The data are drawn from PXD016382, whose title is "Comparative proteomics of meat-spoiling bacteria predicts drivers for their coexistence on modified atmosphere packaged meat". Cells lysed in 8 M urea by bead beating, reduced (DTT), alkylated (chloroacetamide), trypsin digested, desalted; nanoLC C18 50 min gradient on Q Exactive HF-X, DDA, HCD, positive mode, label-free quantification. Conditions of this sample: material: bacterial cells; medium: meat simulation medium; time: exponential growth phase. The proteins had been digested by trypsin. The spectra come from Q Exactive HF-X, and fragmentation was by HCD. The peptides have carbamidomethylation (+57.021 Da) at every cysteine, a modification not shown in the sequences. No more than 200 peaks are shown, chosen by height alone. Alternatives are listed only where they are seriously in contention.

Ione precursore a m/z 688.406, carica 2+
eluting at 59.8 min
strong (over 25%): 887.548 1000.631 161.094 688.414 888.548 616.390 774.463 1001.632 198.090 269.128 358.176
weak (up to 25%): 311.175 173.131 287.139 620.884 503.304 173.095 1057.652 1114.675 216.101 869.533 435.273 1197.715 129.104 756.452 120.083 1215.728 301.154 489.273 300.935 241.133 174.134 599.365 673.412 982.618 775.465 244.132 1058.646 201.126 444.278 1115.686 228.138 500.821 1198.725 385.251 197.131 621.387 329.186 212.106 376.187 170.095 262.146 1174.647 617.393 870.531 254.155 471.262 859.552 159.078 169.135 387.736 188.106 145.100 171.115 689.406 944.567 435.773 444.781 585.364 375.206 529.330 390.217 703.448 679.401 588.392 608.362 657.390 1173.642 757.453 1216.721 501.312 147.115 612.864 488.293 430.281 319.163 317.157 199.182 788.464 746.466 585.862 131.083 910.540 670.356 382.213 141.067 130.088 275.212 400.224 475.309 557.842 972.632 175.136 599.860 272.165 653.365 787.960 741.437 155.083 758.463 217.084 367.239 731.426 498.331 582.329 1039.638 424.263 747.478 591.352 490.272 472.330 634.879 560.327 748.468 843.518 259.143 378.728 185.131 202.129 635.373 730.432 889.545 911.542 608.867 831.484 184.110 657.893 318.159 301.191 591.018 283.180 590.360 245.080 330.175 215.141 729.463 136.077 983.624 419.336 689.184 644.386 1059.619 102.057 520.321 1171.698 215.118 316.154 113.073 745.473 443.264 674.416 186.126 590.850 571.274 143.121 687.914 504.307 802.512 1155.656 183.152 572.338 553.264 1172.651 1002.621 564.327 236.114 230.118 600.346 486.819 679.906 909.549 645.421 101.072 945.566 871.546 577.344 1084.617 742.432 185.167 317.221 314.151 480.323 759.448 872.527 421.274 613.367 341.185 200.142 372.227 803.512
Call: KGGFLLGTIIGGTAA
Estimated confidence: 0.90
Mods: none; Share of listed intensity explained: 65%; Observed mass: 1374.797 Da; Stretches of unproven order: K1-G2, G3-F4
Assignments:
Imm-F	120.083
int(GT-CO)	131.083
int(GT-H2O)	141.067
int(LG-CO)	143.121
int(TA-CO)	145.100
int(TA-H2O)	155.083
int(GT)	159.078
y2	161.094
int(LG)	171.115
int(TA)	173.095
b2	186.126
int(TI-H2O)	197.131
int(GGT-H2O)	198.090
int(GTA-H2O)	212.106
int(TI)	215.141
int(GGT)	216.101
int(IGG)	228.138
int(GTA)	230.118
y3-H2O	244.132
int(LGT-H2O)	254.155
y3	262.146
int(LGT)	272.165
int(GGTA)	287.139
y4-H2O	301.154
y4	319.163
int(IGGT)	329.186
y5-H2O	358.176
int(GGFL)	375.206
y5	376.187
b8-H2O²⁺	378.728
int(LLGT)	385.251
b8²⁺	387.736
b4	390.217
b9-H2O²⁺	435.273
b9-H2O²⁺ isotope	435.773
b9²⁺	444.278
b9²⁺ isotope	444.781
y6-H2O	471.262
a5	475.309
y6	489.273
y6 isotope	490.272
b10²⁺	500.821
b5	503.304
b5 isotope	504.307
b11-H2O²⁺	520.321
b11²⁺	529.330
b12²⁺	557.842
a6	588.392
b6-NH3	599.365
b13²⁺	608.362
b13²⁺ isotope	608.867
b6	616.390
b6 isotope	617.393
b14-H2O²⁺	634.879
a7	645.421
b7	673.412
b7 isotope	674.416
precursor-H2O²⁺	679.401
precursor-H2O²⁺ isotope	679.906
precursor²⁺	688.414
a8	746.466
b8-H2O	756.452
b8-H2O isotope	757.453
b8-H2O 2nd isotope	758.463
b8	774.463
b8 isotope	775.465
a9	859.552
b9-H2O	869.533
b9-H2O isotope	870.531
b9	887.548
b9 isotope	888.548
b9 2nd isotope	889.545
a10	972.632
b10-H2O	982.618
b10-H2O isotope	983.624
b10	1000.631
b10 isotope	1001.632
b11-H2O	1039.638
b11	1057.652
b12	1114.675
b12 isotope	1115.686
b13-H2O	1197.715
b13-H2O isotope	1198.725
b13	1215.728
b13 isotope	1216.721